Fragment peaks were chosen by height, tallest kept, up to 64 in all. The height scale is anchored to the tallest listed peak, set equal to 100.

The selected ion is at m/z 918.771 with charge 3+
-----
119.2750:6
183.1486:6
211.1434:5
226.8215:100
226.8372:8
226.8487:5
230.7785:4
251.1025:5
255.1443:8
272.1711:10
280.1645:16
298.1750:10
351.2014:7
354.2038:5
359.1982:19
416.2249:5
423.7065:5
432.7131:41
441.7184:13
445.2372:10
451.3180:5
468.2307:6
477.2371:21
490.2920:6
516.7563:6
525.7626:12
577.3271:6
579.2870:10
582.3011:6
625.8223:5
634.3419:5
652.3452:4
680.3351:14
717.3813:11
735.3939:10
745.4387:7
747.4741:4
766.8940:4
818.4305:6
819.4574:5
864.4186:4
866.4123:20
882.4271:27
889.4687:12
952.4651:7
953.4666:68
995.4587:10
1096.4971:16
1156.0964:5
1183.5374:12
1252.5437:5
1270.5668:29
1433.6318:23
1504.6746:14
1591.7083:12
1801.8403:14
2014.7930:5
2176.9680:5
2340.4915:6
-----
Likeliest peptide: [+304.2071]-NASGTM[+15.9949]APLSAYSSTEWTYGSPR 99%
Explained intensity: 57%; Order not fixed by the main ion series: N1-A2, P8-L9, P22-R23
Assignments:
int(PL-CO): 183.1486
int(PL): 211.1434
int(YS): 251.1025
y2-NH3: 255.1443
y2: 272.1711
int(PLS-H2O): 280.1645
int(PLS): 298.1750
y3: 359.1982
y4: 416.2249
b2: 490.2920
b3: 577.3271
y5: 579.2870
b4: 634.3419
y6: 680.3351
b5-H2O: 717.3813
b5: 735.3939
b6-CH4SO: 818.4305
b6-H2O: 864.4186
y7: 866.4123
b6: 882.4271
b7-CH4SO: 889.4687
b7: 953.4666
y8: 995.4587
y9: 1096.4971
y10: 1183.5374
y11-H2O: 1252.5437
y11: 1270.5668
y12: 1433.6318
y13: 1504.6746
y14: 1591.7083
y16: 1801.8403

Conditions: The peptides come from proteins digested with trypsin. Source instrument: Orbitrap Fusion Lumos.